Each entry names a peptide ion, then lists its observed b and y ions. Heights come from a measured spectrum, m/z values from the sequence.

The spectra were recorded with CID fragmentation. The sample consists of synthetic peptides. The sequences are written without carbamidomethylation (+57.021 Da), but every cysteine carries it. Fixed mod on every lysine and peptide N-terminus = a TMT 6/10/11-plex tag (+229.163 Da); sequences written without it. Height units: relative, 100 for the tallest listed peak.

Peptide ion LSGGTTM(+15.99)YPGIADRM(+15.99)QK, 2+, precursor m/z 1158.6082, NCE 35
807.471 = 100 y4
833.427 = 67 b14^2+
893.460 = 33 b7
1056.523 = 100 b8
1260.693 = 67 y9
1509.746 = 67 b13

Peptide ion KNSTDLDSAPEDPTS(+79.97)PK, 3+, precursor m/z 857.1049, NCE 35
376.276 = 4 y1
419.717 = 3 y5^2+
445.279 = 1 b4^2+
473.328 = 45 y2
502.792 = 22 b5^2+
541.752 = 3 y7^2+
559.335 = 4 b6^2+
587.428 = 2 b1
590.278 = 10 y8^2+
616.848 = 45 b7^2+
625.797 = 4 y9^2+
640.327 = 2 y3
660.364 = 23 b8^2+
695.883 = 39 b9^2+
741.375 = 5 y4
744.409 = 2 b10^2+
788.503 = 2 b3
808.930 = 70 b11^2+
838.427 = 24 y5
840.882 = 2 y13^2+
866.444 = 100 b12^2+
914.970 = 3 b13^2+
953.454 = 2 y6
965.494 = 3 b14^2+
991.943 = 2 y16^2+
1004.578 = 4 b5
1082.497 = 4 y7
1117.662 = 2 b6
1179.550 = 13 y8
1232.689 = 5 b7
1319.721 = 2 b8
1337.619 = 5 y10
1390.758 = 17 b9
1565.730 = 2 y12
1731.880 = 2 b12